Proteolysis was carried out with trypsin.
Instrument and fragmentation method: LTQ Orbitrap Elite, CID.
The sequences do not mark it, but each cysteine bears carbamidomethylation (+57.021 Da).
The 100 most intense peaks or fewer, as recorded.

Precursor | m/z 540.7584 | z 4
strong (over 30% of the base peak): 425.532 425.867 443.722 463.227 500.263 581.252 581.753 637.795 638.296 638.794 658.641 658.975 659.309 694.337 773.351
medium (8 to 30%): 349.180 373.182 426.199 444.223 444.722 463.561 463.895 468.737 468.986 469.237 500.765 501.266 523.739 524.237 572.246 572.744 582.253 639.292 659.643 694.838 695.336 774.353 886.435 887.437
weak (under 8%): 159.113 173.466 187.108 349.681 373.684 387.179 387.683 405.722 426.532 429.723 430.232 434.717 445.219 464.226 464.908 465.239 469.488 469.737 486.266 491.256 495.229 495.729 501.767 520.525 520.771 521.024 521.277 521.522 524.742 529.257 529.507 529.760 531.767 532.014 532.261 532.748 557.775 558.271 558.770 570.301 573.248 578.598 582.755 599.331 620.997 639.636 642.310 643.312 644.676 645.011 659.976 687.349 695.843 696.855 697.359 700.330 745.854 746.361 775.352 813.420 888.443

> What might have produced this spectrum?
SVDKDPMLLS[Formyl]GTHVM[Oxidation]EGSGR (prob. 90%)

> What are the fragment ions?
- y9++, 495.229
- y10++, 523.739
- y11++, 581.252
- y12++, 637.795
- y12+++, 425.532
- y13++, 694.337
- y13+++, 463.227
- y18+++, 658.641
- b2+, 187.108
- b4+, 430.232
- b6+, 642.310
- b7+, 773.351
- b7++, 387.179
- b8+, 886.435
- b8++, 443.722
- b9++, 500.263
- b10++, 557.775
- y11-H2O++, 572.246
- b8-H2O++, 434.717
- b9-H2O++, 491.256
- b14-NH3++, 746.361
- a2+, 159.113
- b7++ isotope, 387.683
- y12+++ isotope, 425.867
- y12+++ 2nd isotope, 426.199
- y12+++ 3rd isotope, 426.532
- b8++ isotope, 444.223
- b8++ 2nd isotope, 444.722
- b8++ 3rd isotope, 445.219
- y13+++ isotope, 463.561
- y13+++ 2nd isotope, 463.895
- y13+++ 3rd isotope, 464.226
- y9++ isotope, 495.729
- b9++ isotope, 500.765
- b9++ 2nd isotope, 501.266
- b9++ 3rd isotope, 501.767
- y10++ isotope, 524.237
- y10++ 2nd isotope, 524.742
- b10++ isotope, 558.271
- b10++ 2nd isotope, 558.770
- y11-H2O++ isotope, 572.744
- y11-H2O++ 2nd isotope, 573.248
- y11++ isotope, 581.753
- y11++ 2nd isotope, 582.253
- y11++ 3rd isotope, 582.755
- y12++ isotope, 638.296
- y12++ 2nd isotope, 638.794
- y12++ 3rd isotope, 639.292
- b6+ isotope, 643.312
- y18+++ isotope, 658.975
- y18+++ 2nd isotope, 659.309
- y18+++ 3rd isotope, 659.643
- y13++ isotope, 694.838
- y13++ 2nd isotope, 695.336
- y13++ 3rd isotope, 695.843
- b7+ isotope, 774.353
- b7+ 2nd isotope, 775.352
- b8+ isotope, 887.437
- b8+ 2nd isotope, 888.443

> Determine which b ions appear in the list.
b2, b4, b6, b7, b8, b9 and b10.

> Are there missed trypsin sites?
Yes, 1: after K4.

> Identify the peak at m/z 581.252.
The signal at m/z 581.252 corresponds to y11++, namely the last 11 residues (SGTHVMEGSGR), charge 2+.

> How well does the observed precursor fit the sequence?
The theoretical m/z is 540.7570, which gives an error of +2.7 ppm.